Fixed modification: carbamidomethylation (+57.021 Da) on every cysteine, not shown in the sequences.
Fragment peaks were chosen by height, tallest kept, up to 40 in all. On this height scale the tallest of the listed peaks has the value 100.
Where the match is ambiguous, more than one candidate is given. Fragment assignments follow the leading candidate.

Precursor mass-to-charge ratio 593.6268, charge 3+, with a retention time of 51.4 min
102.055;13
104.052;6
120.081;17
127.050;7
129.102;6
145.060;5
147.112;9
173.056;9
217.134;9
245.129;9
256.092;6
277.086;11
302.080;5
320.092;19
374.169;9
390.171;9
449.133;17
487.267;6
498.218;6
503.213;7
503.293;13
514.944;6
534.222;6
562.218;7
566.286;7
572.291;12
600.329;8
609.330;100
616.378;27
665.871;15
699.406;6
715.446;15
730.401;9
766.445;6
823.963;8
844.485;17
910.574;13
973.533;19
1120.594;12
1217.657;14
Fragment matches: 102.055 Imm-E | 104.052 Imm-M | 120.081 Imm-F | 129.102 y1-H2O | 145.060 a2 | 147.112 y1 | 173.056 b2 | 217.134 int PF-CO | 245.129 int PF | 256.092 b3-CH4SO | 277.086 int M(+15.99)E | 302.080 b3-H2O | 320.092 b3 | 374.169 int PFE | 390.171 int M(+15.99)EI | 449.133 b4 | 487.267 y8^2 | 498.218 b5-CH4SO | 503.213 int PFEE | 503.293 y4 | 534.222 a5 | 562.218 b5 | 572.291 precursor-CH4SO^3 | 600.329 y10-H2O^2 | 609.330 y10^2 | 616.378 y5 | 665.871 y11^2 | 715.446 y6 | 730.401 y12^2 | 844.485 y7 | 973.533 y8 | 1120.594 y9 | 1217.657 y10
Candidate peptides:
  GDM(+15.99)EIPFEEVLERAK, very high
PTMs: oxidation on M3
Calculated mass: 1777.8557 Da
Error: +1.6 ppm
Matched intensity: 89%
Protein match: Wolframin (WFS1, O76024)
Protein's organism: Homo sapiens
Observed mass: 1777.859 Da
Order not shown by the fragments: G1-D2, E12-A14

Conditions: Derived from Homo sapiens. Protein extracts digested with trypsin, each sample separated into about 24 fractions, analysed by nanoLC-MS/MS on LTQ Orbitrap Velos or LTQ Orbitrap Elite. Protein digestion was performed with trypsin. Fragmentation by HCD.